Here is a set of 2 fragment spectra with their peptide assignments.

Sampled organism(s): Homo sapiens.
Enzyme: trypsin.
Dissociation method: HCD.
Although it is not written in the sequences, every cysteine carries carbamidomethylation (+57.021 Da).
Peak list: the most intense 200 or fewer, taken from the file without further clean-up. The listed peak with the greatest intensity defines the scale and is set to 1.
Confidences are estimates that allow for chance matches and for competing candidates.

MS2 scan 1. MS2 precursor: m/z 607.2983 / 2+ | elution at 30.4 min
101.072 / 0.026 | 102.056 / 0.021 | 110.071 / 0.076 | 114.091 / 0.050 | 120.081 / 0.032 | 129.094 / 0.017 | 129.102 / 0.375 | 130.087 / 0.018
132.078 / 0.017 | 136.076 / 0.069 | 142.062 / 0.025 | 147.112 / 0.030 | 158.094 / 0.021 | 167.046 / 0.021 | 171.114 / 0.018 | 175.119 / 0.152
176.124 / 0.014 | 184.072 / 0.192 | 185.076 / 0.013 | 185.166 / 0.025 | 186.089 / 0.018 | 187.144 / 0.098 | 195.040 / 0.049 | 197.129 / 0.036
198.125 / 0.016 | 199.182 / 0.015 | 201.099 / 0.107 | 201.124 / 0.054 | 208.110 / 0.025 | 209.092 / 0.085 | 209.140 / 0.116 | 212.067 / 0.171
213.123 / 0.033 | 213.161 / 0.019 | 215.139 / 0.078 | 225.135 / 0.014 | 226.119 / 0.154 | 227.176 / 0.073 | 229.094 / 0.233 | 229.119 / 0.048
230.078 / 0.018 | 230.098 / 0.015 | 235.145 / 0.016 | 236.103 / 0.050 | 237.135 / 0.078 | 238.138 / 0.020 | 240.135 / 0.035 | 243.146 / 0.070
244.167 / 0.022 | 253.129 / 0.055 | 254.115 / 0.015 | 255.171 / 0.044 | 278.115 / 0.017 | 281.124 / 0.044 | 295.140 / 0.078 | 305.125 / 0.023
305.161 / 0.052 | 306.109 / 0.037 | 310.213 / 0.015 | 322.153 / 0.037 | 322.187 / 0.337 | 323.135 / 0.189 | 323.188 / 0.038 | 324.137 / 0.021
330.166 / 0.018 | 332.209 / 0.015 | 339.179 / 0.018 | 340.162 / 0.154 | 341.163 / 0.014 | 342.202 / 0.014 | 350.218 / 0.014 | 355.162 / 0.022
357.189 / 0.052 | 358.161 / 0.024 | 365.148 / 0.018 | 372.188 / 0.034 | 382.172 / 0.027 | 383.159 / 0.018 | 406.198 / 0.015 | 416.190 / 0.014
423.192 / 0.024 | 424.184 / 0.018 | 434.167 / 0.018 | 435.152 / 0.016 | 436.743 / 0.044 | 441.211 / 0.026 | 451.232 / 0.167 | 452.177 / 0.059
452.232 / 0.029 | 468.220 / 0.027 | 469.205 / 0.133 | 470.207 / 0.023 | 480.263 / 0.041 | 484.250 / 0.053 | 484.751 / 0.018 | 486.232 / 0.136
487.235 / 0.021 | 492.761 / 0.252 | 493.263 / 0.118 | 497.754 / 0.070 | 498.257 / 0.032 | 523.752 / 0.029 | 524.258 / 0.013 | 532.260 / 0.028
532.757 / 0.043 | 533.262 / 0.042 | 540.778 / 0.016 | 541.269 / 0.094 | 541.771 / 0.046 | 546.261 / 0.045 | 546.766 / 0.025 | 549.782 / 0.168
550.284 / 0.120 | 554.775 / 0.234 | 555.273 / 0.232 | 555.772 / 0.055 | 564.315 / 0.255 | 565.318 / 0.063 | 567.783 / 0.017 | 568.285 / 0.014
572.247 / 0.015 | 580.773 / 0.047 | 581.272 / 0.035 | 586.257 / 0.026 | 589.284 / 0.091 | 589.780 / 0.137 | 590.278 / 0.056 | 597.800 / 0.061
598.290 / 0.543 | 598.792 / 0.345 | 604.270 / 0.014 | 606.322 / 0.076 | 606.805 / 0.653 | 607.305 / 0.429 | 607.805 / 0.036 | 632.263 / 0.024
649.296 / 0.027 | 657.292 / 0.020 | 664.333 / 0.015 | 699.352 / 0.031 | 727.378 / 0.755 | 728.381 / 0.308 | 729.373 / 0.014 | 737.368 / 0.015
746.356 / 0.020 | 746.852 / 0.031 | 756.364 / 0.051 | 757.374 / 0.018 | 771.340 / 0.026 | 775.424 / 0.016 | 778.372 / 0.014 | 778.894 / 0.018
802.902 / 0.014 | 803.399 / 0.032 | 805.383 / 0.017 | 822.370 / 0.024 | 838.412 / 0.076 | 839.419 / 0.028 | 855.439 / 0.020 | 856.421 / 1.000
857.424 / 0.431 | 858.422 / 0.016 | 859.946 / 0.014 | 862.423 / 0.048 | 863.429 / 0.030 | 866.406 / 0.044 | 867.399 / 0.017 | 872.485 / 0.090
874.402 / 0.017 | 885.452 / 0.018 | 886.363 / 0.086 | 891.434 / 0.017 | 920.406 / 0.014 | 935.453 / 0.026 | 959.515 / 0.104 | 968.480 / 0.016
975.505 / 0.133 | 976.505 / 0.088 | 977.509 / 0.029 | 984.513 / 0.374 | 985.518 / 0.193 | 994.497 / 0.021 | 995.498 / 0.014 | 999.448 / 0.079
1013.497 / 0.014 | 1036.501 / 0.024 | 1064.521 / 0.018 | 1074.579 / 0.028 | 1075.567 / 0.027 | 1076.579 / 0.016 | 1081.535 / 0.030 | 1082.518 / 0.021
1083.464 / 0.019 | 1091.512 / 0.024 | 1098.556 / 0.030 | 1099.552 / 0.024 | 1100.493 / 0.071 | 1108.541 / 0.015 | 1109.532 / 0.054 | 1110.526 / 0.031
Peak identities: y1 at 175.119, y2 at 322.187, y3 at 451.232, y4 at 564.315, y5 at 727.378, y6 at 856.421, y7 at 984.513, y7²⁺ at 492.761, y8 at 1098.556, y8²⁺ at 549.782, b2 at 229.094, b3 at 357.189, b4 at 486.232, b5 at 649.296, y1-NH3 at 158.094, y2-NH3 at 305.161, y6-H2O at 838.412, y7-NH3²⁺ at 484.250, y8-NH3 at 1081.535, y8-H2O²⁺ at 540.778, y8-NH3²⁺ at 541.269, b2-NH3 at 212.067, b3-H2O at 339.179, b3-NH3 at 340.162, b4-H2O at 468.220, b4-NH3 at 469.205, b5-NH3 at 632.263, b7-NH3 at 874.402, a2 at 201.099, p-H2O²⁺ at 597.800, p-NH3²⁺ at 598.290, p²⁺ at 606.805, internal NK at 243.146, internal NKE at 372.188, internal EYL at 406.198, Imm-E at 102.056, Imm-F at 120.081, Imm-Y at 136.076, y1 13C at 176.124, b2 13C at 230.098, y2 13C at 323.188, b3-NH3 13C at 341.163, y3 13C at 452.232, b4-NH3 13C at 470.207, y7-NH3²⁺ 13C at 484.751, b4 13C at 487.235, y7²⁺ 13C at 493.263, y8-NH3²⁺ 13C at 541.771, y8²⁺ 13C at 550.284, y4 13C at 565.318, p-NH3²⁺ 13C at 598.792, p²⁺ 13C at 607.305, p²⁺ 13C2 at 607.805, y5 13C at 728.381, y6-H2O 13C at 839.419, y6 13C at 857.424, y6 13C2 at 858.422, y7 13C at 985.518, y8 13C at 1099.552
Proposed sequence: NNKEYLEFR selected as M+1
Conf.: highly likely, 90%
Formula: C54H81N15O17
Neutral mass: 1212.582 Da (M+1 peak)

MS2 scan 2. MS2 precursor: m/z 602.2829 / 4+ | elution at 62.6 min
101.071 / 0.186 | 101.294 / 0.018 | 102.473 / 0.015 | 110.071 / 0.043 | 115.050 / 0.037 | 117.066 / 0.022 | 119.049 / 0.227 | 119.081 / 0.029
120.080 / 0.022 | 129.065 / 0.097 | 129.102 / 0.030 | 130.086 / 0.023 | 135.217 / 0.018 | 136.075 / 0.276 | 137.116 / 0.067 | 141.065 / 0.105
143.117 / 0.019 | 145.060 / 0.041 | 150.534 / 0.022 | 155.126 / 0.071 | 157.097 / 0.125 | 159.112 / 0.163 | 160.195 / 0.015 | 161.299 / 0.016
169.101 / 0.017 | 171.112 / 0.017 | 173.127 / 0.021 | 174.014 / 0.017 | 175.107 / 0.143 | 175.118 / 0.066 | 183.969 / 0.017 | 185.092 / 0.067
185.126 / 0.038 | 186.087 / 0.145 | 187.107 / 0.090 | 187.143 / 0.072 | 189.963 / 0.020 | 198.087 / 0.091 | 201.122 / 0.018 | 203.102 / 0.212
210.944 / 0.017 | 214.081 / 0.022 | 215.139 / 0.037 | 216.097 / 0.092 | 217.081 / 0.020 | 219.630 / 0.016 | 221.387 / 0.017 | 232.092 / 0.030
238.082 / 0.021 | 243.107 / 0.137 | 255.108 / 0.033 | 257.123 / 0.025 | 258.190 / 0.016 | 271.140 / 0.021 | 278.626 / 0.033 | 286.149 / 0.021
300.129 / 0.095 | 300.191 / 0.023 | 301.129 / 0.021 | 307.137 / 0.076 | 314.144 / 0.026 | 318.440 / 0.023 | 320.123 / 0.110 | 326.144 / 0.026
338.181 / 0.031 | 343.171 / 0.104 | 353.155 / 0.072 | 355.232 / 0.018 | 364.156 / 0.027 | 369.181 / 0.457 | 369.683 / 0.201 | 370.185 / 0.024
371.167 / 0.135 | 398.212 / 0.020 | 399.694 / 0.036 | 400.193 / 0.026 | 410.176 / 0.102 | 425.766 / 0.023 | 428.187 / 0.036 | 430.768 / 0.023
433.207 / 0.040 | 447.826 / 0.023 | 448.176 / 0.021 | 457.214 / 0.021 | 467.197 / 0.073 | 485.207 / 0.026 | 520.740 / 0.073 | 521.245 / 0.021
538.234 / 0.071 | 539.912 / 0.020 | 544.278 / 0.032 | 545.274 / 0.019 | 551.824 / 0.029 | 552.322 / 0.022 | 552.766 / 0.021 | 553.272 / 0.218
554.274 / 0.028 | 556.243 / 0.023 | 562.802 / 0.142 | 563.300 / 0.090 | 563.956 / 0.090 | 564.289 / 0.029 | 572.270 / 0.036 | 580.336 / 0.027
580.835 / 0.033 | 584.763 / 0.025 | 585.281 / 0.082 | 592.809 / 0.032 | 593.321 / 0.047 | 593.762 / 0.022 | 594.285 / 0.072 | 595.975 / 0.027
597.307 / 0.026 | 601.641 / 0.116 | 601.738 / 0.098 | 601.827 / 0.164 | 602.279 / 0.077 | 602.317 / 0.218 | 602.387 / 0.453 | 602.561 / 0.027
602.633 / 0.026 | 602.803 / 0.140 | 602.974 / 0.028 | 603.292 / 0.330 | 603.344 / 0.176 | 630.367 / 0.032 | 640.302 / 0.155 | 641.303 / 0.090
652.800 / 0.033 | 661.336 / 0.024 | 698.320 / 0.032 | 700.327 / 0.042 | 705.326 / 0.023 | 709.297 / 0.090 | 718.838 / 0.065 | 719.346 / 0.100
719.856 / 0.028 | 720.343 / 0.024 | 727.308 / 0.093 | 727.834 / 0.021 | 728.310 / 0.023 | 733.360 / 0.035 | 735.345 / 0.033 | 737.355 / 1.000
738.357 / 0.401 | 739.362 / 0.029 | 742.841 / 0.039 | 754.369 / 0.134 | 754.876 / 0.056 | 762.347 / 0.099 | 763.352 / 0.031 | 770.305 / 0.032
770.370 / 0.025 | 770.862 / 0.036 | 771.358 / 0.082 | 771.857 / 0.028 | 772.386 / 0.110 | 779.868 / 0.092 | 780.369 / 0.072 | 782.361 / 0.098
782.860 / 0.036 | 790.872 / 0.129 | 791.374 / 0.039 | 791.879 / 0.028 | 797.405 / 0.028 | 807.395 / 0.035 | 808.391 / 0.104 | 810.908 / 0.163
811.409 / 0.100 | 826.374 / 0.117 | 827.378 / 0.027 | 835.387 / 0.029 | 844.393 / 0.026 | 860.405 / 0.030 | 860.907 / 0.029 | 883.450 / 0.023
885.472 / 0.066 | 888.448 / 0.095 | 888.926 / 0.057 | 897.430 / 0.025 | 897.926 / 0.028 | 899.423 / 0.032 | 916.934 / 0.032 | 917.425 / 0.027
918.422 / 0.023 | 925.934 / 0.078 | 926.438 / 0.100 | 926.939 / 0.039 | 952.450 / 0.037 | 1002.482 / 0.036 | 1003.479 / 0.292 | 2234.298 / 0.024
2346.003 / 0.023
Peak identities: y1 at 175.118, y2 at 338.181, y4 at 553.272, y5 at 640.302, y6 at 737.355, y6²⁺ at 369.181, y7²⁺ at 433.207, y8 at 952.450, y11²⁺ at 652.800, y13²⁺ at 790.872, y16²⁺ at 897.430, y17²⁺ at 925.934, b2 at 115.050, b3 at 186.087, b4 at 243.107, b5 at 300.129, b6 at 371.167, b7 at 428.187, b8 at 485.207, b9 at 556.243, b12 at 727.308, b13 at 826.374, b18²⁺ at 727.834, b19²⁺ at 771.358, b20²⁺ at 835.387, y6-H2O at 719.346, y13-NH3²⁺ at 782.361, y15-NH3²⁺ at 860.405, y16-NH3²⁺ at 888.926, y17-H2O²⁺ at 916.934, b6-H2O at 353.155, b7-H2O at 410.176, b8-H2O at 467.197, b9-H2O at 538.234, b12-H2O at 709.297, b18-H2O²⁺ at 718.838, b19-H2O²⁺ at 762.347, a6 at 343.171, a7 at 400.193, a8 at 457.214, p⁴⁺ at 602.279, internal GA at 129.065, internal GV-CO at 129.102, internal GV at 157.097, internal PS at 185.092, internal SQ-H2O at 198.087, internal SQ at 216.097, internal AGGA at 257.123, internal GGGV at 271.140, Imm-Q at 101.071, Imm-H at 110.071, Imm-Y at 136.075, b5 13C at 301.129, y6²⁺ 13C at 369.683, y6²⁺ 13C2 at 370.185, y4 13C at 554.274, y5 13C at 641.303, y6-H2O 13C at 720.343, b12 13C at 728.310, y6 13C at 738.357, y6 13C2 at 739.362, b19²⁺ 13C at 771.857, y13-NH3²⁺ 13C at 782.860, y13²⁺ 13C at 791.374, y13²⁺ 13C2 at 791.879, b13 13C at 827.378, y15-NH3²⁺ 13C at 860.907, y16²⁺ 13C at 897.926, y17²⁺ 13C at 926.438, y17²⁺ 13C2 at 926.939
Proposed sequence: GGAGGAGGAGGGVYLHSQSQPSSQYR
Conf.: almost certain, 99%
Formula: C100H152N34O36
Neutral mass: 2405.102 Da